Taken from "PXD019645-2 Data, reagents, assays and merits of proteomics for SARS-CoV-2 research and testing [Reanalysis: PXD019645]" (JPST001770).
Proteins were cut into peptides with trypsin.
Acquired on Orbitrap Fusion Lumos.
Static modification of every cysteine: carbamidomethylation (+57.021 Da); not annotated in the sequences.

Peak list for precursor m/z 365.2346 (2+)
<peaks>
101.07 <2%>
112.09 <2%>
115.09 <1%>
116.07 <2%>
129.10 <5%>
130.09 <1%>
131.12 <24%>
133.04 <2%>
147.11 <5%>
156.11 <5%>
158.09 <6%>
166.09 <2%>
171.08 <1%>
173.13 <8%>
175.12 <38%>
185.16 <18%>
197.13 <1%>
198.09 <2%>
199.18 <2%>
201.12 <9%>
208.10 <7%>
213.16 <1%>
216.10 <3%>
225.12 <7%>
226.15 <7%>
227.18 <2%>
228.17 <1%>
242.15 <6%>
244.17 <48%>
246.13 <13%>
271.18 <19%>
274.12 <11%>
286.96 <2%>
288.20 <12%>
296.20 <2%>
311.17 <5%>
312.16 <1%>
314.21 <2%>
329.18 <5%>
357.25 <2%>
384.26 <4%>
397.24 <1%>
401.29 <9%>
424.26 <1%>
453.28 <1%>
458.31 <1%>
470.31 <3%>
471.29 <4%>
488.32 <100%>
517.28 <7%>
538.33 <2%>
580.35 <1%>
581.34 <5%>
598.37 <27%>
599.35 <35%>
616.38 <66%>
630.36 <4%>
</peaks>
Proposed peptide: LSGALLR (fairly confident, 90%)
PTMs: none | Backbone bonds with an ion: 5 of 6 | Measured neutral mass: 728.455 Da
Assigned peaks: [(112.09, "immonium R-NH3"), (158.09, "y1-NH3+"), (173.13, "a2+"), (175.12, "y1+"), (198.09, "int(SGA-H2O)"), (199.18, "int(LL-CO)"), (201.12, "b2+"), (216.10, "int(SGA)"), (227.18, "int(LL)"), (242.15, "int(GAL)"), (271.18, "y2-NH3+"), (288.20, "y2+"), (311.17, "b4-H2O+"), (329.18, "b4+"), (384.26, "y3-NH3+"), (401.29, "y3+"), (424.26, "b5-H2O+"), (598.37, "y6-H2O+"), (599.35, "y6-NH3+"), (616.38, "y6+")]